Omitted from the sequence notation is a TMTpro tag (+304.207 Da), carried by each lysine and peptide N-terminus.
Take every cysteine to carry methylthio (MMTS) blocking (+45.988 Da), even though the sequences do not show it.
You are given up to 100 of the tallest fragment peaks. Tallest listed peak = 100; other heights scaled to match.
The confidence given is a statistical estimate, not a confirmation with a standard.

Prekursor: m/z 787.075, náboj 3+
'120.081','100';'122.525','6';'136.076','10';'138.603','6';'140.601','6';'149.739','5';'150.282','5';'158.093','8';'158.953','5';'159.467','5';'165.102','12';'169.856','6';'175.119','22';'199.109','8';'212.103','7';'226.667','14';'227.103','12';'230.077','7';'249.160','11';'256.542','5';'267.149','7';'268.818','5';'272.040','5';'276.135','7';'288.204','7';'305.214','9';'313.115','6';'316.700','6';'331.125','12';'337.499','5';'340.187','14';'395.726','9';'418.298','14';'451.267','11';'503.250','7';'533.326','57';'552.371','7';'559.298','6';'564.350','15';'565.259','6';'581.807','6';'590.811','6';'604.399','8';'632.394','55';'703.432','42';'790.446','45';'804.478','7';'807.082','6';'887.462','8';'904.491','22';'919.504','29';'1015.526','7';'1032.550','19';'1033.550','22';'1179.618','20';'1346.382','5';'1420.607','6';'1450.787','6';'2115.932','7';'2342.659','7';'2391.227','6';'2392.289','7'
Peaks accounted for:
| m/z | ion |
|---|---|
| 175.119 | y1+ +R |
| 288.204 | y2+ +I |
| 451.267 | y3+ +Y |
| 564.350 | y4+ +L |
| 790.446 | y6+ +PE |
| 395.726 | y6++ |
| 904.491 | y7+ +N |
| 1032.550 | y8+ +Q |
| 1179.618 | y9+ +F |
| 418.298 | b1+ +L |
| 533.326 | b2+ +D |
| 632.394 | b3+ +V |
| 703.432 | b4+ +A |
| 804.478 | b5+ +T |
| 919.504 | b6+ +D |
| 1033.550 | b7+ +N |
| 158.093 | y1-NH3+ |
| 887.462 | y7-NH3+ |
| 604.399 | a3+ |
| 199.109 | int(PE-CO) |
| 212.103 | int(NP) |
| 227.103 | int(PE) |
| 230.077 | int(DN) |
| 276.135 | int(FQ) |
| 313.115 | int(TDN-H2O) |
| 331.125 | int(TDN) |
| 340.187 | int(PEL) |
| 503.250 | int(PELY) |
| 120.081 | imm(F) |
| 136.076 | imm(Y) |
| 305.214 | intact tag |
Assignment: LDVATDNFFQNPELYIR
Posterior probability: 99%
Competing matches: none close
Modified residues: only the fixed ones
Theoretical neutral mass: 2358.2181 Da
Share of listed intensity explained: 75%
Bonds covered: 15 of 16
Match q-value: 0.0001
From protein: DCN1-like protein 1 (DCUN1D1, Q96GG9)
Taxon: Homo sapiens
Observed mass: 2358.203 Da
Residues the ladder does not order: P12-E13

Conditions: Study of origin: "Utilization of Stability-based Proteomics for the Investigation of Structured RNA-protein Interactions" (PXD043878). Organism of origin: Homo sapiens. Sample details: strain: LNCaP; material: nuclear lysate. Proteins were subjected to digestion with trypsin. MS2 spectra: HCD, acquired on Orbitrap Exploris 480.